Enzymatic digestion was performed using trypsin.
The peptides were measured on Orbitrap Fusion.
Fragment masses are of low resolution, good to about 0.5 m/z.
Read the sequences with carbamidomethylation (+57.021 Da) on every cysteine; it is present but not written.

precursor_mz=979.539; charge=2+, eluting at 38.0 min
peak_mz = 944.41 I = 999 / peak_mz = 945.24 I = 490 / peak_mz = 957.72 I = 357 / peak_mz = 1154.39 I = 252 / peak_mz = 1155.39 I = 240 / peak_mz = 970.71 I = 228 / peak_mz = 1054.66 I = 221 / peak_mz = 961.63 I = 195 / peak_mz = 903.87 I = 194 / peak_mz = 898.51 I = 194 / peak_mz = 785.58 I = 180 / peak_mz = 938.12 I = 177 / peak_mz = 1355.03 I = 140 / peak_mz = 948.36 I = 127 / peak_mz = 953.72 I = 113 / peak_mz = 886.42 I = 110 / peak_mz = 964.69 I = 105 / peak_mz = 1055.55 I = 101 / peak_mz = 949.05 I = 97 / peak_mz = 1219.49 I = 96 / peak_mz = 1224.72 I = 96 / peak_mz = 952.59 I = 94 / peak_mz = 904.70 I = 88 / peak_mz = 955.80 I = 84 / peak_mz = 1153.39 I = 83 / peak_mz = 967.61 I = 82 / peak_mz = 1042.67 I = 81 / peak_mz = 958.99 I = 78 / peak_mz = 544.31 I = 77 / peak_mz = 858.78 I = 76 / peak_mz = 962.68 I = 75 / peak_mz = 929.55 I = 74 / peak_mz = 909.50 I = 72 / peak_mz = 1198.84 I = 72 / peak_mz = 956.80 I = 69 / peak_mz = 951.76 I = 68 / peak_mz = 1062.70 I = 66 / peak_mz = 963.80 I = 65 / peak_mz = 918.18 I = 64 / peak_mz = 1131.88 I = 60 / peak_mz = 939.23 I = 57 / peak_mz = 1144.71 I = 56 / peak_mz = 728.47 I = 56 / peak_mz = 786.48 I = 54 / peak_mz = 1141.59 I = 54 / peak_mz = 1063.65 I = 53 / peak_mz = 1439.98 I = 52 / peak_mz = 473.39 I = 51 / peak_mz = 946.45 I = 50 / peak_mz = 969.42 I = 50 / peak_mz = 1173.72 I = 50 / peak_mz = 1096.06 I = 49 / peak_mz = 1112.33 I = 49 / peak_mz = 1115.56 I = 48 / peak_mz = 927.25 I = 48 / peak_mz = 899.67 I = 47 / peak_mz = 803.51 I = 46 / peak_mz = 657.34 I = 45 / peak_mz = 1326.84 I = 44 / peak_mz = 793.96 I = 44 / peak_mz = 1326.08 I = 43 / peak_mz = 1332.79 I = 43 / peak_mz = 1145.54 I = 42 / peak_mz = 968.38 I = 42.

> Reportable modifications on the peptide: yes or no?
None to report.

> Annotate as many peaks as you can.
473.39 is y5, 544.31 is y6, 657.34 is y7, 728.47 is y8, 785.58 is y9, 786.48 is y9+i, 858.78 is y19²⁺, 886.42 is b9-H2O, 898.51 is y10, 899.67 is y10+i, 961.63 is b10, 962.68 is b10+i, 970.71 is p-H2O²⁺, 1042.67 is b11-H2O, 1054.66 is y12, 1055.55 is y12+i, 1173.72 is b12, 1224.72 is y14, 1439.98 is y17

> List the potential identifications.
LEEFGGTGIGVIGALAGAGLR
Match confidence: 99%
Close rivals: nothing close

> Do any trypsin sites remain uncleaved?
No site was missed.